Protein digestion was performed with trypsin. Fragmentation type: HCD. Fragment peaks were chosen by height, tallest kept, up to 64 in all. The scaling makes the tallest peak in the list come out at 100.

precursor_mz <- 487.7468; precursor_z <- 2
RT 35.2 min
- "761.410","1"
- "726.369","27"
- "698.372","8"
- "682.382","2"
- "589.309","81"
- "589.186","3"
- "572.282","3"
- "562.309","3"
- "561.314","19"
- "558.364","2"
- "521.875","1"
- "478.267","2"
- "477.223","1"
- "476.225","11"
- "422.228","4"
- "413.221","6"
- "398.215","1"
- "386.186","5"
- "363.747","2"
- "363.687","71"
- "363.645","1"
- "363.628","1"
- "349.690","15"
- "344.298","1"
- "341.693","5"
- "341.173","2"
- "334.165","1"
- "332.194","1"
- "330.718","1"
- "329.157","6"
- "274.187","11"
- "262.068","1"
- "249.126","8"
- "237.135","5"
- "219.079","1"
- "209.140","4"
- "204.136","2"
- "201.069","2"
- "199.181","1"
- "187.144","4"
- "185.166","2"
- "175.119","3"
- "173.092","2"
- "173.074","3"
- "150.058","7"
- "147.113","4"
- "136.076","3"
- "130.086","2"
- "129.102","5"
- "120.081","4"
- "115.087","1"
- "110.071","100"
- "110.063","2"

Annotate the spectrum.
y1 +M at 150.058 | y2 +V at 249.126 | y3 +H at 386.186 | b3 +RGD at 329.157 | b4 +F at 476.225 | b5 +I at 589.309 | b6 +H at 726.369 | b6^2 at 363.687 | b7^2 +V at 413.221 | b5-17 at 572.282 | a5 at 561.314 | a6 at 698.372 | internal HV-28 at 209.140 | internal HV at 237.135 | imm(H) at 110.071 | imm(F) at 120.081

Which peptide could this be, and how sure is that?
RGDFIHVM
Assignment confidence: highly likely

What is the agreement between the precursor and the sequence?
Computed m/z 487.7475, giving -1.4 ppm error.

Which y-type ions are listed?
y1, y2 and y3.